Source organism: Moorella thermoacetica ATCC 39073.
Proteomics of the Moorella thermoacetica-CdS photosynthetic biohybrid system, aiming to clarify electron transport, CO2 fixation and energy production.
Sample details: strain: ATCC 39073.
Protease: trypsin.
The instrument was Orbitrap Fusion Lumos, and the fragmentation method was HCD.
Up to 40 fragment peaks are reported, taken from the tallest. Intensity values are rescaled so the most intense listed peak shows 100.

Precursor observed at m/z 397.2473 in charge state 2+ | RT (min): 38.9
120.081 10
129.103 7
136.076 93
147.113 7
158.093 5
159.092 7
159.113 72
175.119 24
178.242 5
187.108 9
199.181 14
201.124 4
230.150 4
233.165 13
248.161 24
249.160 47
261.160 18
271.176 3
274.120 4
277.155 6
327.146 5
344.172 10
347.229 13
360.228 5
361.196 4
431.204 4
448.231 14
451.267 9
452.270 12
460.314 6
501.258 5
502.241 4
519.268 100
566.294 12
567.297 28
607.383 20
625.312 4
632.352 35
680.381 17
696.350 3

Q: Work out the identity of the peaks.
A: 159.113 is a(2); 248.161 is y(2); 607.383 is y(5); 347.229 is y(3); 120.081 is imm F; 187.108 is b(2); 129.103 is y(1)-H2O; 147.113 is y(1); 460.314 is y(4); 360.228 is int. VFL; 230.150 is y(2)-H2O

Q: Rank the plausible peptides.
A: SVFLVTK
How sure: good, 90%